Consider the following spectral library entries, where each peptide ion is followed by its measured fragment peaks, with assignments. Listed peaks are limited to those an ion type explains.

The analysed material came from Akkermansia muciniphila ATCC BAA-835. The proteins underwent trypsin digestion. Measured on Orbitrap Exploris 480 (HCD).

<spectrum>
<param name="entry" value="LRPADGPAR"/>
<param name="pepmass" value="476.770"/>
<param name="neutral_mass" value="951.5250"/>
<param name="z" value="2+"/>
<mz>822.416 778.421 750.425 683.347 666.323 665.334 610.331 586.296 553.309 515.256 498.232 468.261 467.766 438.284 420.227 411.714 400.230 383.204 354.197 343.209 342.177 341.146 326.182 284.125 270.192 253.166 175.119 169.098 158.092 141.103 112.087</mz>
<intensity>0.023 0.122 0.110 0.910 0.039 0.017 0.150 0.047 0.797 0.053 0.014 0.067 0.059 0.016 0.041 0.041 1.000 0.043 0.025 0.014 0.185 0.017 0.023 0.037 0.248 0.541 0.236 0.022 0.048 0.015 0.038</intensity>
<ion>"y8-NH3" "b8" "a8" "y7" "y7-NH3" "y7-H2O" "b6" "y6" "b5" "y5" "y5-NH3" "precursor-NH3++" "precursor-H2O++" "b4" "y8++" "y8-NH3++" "y4" "y4-NH3" "b7++" "y3" "y7++" "internal-PADG" "y3-NH3" "internal-PAD" "b2" "b2-NH3" "y1" "internal-PA" "y1-NH3" "internal-PA-CO" "imm R-NH3"</ion>
</spectrum>
Reliability: high
Other candidates: IRPADGPAR (very low)

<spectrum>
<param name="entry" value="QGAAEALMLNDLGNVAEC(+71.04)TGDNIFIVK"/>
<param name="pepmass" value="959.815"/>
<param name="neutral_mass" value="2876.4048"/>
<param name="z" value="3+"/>
<mz>1398.679 1380.691 1309.646 1180.608 1114.517 1006.567 905.506 885.447 772.366 641.323 624.295 590.807 528.243 511.210 506.336 457.204 440.179 400.184 359.265 311.135 257.126 246.182 214.119 171.113 147.112 143.118 130.087 129.102 120.081</mz>
<intensity>0.237 1.000 0.679 0.785 0.405 0.660 0.750 0.298 0.648 0.537 0.383 0.217 0.222 0.408 0.450 0.257 0.223 0.232 0.321 0.256 0.207 0.546 0.227 0.305 0.519 0.198 0.219 0.880 0.577</intensity>
<ion>"b14" "y12" "y11" "y10" "b11" "y9" "y8" "b9" "b8" "b7" "b7-NH3" "y10++" "b6" "b6-NH3" "y4" "b5" "b5-NH3" "internal-NDLG" "y3" "b4-NH3" "b3" "y2" "internal-NV" "internal-LG" "y1" "internal-LG-CO" "y1-NH3" "y1-H2O" "imm F"</ion>
</spectrum>
Reliability: high

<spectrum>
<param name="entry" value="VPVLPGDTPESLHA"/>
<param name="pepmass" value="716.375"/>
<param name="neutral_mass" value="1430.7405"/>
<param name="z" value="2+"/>
<mz>1235.640 1136.555 1023.474 1005.461 926.425 754.371 708.363 707.862 707.369 667.348 666.841 653.326 568.781 512.242 427.228 409.280 381.285 310.212 296.197 227.114 197.128 169.134 110.071</mz>
<intensity>0.060 0.099 1.000 0.059 0.084 0.109 0.068 0.048 0.078 0.063 0.059 0.147 0.084 0.143 0.049 0.255 0.193 0.342 0.436 0.149 0.624 0.286 0.245</intensity>
<ion>"y12" "y11" "y10" "y10-H2O" "y9" "y7" "precursor-NH3++ iso1" "precursor-NH3++" "precursor-H2O++" "y13++ iso1" "y13++" "y6" "y11++" "y10++" "y4" "b4" "a4" "internal-PVL" "b3" "y2" "b2" "a2" "imm H"</ion>
</spectrum>
Reliability: very high